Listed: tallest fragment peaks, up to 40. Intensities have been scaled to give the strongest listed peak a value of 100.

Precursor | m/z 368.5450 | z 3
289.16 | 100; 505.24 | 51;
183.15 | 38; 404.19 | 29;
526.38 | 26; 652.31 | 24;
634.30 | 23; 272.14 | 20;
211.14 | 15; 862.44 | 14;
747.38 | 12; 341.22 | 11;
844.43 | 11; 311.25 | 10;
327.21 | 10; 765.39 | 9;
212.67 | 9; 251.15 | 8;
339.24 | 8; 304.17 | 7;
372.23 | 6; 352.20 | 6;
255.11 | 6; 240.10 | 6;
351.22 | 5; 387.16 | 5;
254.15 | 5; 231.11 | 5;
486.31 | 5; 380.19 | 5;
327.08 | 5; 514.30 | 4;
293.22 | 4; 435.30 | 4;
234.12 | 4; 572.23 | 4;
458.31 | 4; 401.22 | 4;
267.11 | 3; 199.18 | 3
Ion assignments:
y2 +NR 289.16
y3 +D 404.19
y4 +T 505.24
y5 +F 652.31
y6 +I 765.39
y7 +P 862.44
b3 +IKP 339.24
y2-NH3 272.14
y3-NH3 387.16
y5-H2O 634.30
y6-H2O 747.38
y7-H2O 844.43
b4-NH3 435.30
a3 311.25
int. PI-CO 183.15
int. PI 211.14
int. KPIF 486.31
Proposed sequence: IKPIFTDNR
Certainty: very high
Modifications: none
Theoretical neutral mass: 1102.6135 Da
Precursor mass error: -0.3 ppm
Explained intensity: 72%
Backbone bonds with an ion: 6 of 8
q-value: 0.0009
Protein: Acetyl-CoA carboxylase (ACC1, Q00955)
Protein's organism: Saccharomyces cerevisiae
Precursor neutral mass: 1102.613 Da
Peptide ends: one end was not made by the enzyme

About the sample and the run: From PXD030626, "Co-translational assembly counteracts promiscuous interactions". Source organism: Saccharomyces cerevisiae. Digest: trypsin. Instrument = Orbitrap Fusion Lumos. Peaks come from MaxQuant's processed lists, in which most multiply charged fragments are given as 1+.